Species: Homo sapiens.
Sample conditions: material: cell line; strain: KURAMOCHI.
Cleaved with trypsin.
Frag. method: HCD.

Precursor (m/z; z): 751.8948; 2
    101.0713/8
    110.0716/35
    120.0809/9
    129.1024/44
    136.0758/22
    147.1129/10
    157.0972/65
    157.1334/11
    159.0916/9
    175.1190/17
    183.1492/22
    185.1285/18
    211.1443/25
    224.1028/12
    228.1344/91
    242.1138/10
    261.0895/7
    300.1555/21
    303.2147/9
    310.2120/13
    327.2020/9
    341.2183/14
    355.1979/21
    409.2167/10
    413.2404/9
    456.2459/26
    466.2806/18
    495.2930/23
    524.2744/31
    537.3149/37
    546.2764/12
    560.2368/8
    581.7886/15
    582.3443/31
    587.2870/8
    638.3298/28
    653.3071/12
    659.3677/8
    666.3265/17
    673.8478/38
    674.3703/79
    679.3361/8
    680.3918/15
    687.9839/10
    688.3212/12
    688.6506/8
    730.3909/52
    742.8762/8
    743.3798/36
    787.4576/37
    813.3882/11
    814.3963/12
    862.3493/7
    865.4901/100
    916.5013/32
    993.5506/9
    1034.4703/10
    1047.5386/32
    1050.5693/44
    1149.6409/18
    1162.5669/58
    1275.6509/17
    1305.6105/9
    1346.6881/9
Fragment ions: 110.07 is immonium H, 129.10 is a1, 136.08 is immonium Y, 147.11 is y1, 157.10 is b1, 157.13 is int. AL-CO, 185.13 is int. AL, 228.13 is b2, 261.09 is int. ME, 300.16 is int. ALD, 303.21 is y2, 341.22 is b3, 456.25 is b4, 466.28 is y3, 524.27 is y8²⁺, 537.31 is y4, 581.79 is y9²⁺, 587.29 is b5, 638.33 is y10²⁺, 673.85 is y11²⁺, 674.37 is y5, 743.38 is p-NH3²⁺, 787.46 is y6, 916.50 is y7, 1047.54 is y8, 1162.57 is y9, 1275.65 is y10, 1346.69 is y11
Assignment: (carb)-LALDMEIHAYRK
Confidence in the match: 99%
Formula: C66H107N19O19S; Error: +2.6 ppm; Share of listed intensity explained: 58%; Organism: Homo sapiens; Neutral mass: 1501.775 Da